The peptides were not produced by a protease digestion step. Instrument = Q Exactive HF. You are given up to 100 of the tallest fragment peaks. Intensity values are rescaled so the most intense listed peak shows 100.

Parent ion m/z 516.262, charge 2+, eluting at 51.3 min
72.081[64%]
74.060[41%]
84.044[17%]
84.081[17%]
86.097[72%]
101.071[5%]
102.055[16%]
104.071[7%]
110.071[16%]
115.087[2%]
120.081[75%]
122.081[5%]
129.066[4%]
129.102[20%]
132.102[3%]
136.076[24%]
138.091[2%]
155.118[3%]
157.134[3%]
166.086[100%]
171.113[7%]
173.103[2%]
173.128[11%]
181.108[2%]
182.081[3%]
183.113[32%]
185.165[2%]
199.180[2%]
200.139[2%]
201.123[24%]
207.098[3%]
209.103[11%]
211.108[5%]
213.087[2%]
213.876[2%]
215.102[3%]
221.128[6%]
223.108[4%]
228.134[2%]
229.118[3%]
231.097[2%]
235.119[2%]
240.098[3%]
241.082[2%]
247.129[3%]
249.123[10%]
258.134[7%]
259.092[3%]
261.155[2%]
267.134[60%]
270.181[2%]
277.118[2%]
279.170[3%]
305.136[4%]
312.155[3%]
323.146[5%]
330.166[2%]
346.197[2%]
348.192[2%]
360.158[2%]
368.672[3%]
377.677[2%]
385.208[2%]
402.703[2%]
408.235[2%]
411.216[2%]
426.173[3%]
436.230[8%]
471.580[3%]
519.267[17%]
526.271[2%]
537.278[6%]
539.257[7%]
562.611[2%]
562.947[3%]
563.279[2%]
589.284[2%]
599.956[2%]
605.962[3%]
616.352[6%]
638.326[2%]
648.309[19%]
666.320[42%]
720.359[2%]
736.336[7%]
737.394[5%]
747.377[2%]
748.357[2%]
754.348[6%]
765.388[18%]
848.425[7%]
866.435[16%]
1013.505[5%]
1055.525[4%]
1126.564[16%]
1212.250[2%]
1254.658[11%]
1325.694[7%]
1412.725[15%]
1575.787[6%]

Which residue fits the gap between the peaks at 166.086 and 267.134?
A gap of 101.048 fits threonine (T), residue mass 101.048.

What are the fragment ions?
166.086 is y1, 267.134 is y2, 209.103 is b2, 323.146 is b3, 436.230 is b4, 537.278 is b5, 666.320 is b6, 765.388 is b7, 866.435 is b8, 249.123 is y2-18, 348.192 is y3-18, 305.136 is b3-18, 519.267 is b5-18, 648.309 is b6-18, 747.377 is b7-18, 748.357 is b7-17, 848.425 is b8-18, 181.108 is a2, 408.235 is a4, 638.326 is a6, 737.394 is a7, 173.128 is internal VT-28, 183.113 is internal VT-18, 200.139 is internal NL-28, 201.123 is internal VT, 211.108 is internal EV-18, 213.087 is internal TE-18, 228.134 is internal NL, 229.118 is internal EV, 231.097 is internal TE, 312.155 is internal TEV-18, 330.166 is internal TEV, 72.081 is Imm-V, 74.060 is Imm-T, 84.044 is Imm-E-18, 86.097 is Imm-L/I, 102.055 is Imm-E, 110.071 is Imm-H, 120.081 is Imm-F

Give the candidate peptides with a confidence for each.
HANLTEVTF, 0.99

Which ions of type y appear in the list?
y1 and y2.

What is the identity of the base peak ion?
The peak at m/z 166.086 is the ion y1, which here means the last residue (F), charge 1+.

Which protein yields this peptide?
A-kinase anchor protein 11 (AKAP11, Q9UKA4, Homo sapiens), residues 51 to 59.